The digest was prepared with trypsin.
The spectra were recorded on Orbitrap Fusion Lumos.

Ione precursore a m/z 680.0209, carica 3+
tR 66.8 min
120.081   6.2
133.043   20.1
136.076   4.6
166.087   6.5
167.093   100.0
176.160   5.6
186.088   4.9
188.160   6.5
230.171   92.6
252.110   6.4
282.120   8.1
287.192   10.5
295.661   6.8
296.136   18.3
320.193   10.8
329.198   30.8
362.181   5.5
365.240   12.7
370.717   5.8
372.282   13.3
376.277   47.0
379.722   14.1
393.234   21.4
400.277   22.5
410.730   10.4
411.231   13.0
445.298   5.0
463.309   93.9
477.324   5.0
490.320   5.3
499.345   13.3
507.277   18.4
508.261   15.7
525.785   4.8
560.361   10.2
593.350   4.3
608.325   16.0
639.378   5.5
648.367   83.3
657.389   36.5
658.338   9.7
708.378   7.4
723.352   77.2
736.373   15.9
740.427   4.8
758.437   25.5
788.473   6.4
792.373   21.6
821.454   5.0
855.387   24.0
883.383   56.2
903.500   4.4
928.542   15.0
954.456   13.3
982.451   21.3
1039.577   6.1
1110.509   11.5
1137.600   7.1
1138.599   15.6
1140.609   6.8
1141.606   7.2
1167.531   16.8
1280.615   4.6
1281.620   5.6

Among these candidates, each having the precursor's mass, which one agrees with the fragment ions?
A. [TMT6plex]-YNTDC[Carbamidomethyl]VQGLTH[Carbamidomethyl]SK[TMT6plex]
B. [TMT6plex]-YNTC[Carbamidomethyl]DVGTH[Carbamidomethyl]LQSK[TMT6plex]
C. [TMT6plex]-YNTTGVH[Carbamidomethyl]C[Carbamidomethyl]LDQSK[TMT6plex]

Which one? A, [TMT6plex]-YNTDC[Carbamidomethyl]VQGLTH[Carbamidomethyl]SK[TMT6plex]. Matched b and y ions: 16 for A, 7 for B and 5 for C.

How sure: 0.90
Fragment ions:
376.28	y1
463.31	y2
657.39	y3
329.20	y3++
758.44	y4
379.72	y4++
928.54	y6
393.23	b1
507.28	b2
608.33	b3
723.35	b4
883.38	b5
982.45	b6
1110.51	b7
1167.53	b8
1280.62	b9
445.30	y2-H2O
639.38	y3-H2O
320.19	y3-H2O++
740.43	y4-H2O
370.72	y4-H2O++
1039.58	y7-NH3
365.24	a1
855.39	a5
954.46	a6
186.09	int. QG
282.12	int. H[Carbamidomethyl]S
296.14	int. TH[Carbamidomethyl]
133.04	C(cam) immonium
136.08	Y immonium
230.17	whole tag
1281.62	b9 13C